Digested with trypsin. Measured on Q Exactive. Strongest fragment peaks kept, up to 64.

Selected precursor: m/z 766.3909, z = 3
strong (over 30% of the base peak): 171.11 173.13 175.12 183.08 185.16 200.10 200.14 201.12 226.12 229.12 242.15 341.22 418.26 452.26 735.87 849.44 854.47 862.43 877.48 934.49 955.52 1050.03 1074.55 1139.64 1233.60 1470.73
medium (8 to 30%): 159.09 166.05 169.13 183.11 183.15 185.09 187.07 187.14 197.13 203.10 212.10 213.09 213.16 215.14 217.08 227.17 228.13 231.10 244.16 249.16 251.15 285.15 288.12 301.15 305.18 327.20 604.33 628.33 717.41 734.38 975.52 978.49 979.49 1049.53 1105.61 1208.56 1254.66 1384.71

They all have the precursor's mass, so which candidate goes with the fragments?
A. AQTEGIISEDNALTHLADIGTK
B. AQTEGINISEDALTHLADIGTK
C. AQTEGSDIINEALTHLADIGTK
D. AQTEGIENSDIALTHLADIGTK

Choose B, AQTEGINISEDALTHLADIGTK.

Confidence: 0.99
Explained peaks: b2-NH3 (183.08) | b2 (200.10) | y4-NH3++ (201.12) | int. GIN (285.15) | int. TEG (288.12) | b3 (301.15) | y3 (305.18) | int. INI (341.22) | y4 (418.26) | y6 (604.33) | y7 (717.41) | y14++ (735.87) | y16++ (849.44) | y8 (854.47) | y18++ (934.49) | y9 (955.52) | y20++ (1049.53) | y20++ 13C (1050.03) | y11 (1139.64) | y12 (1254.66) | y14 (1470.73)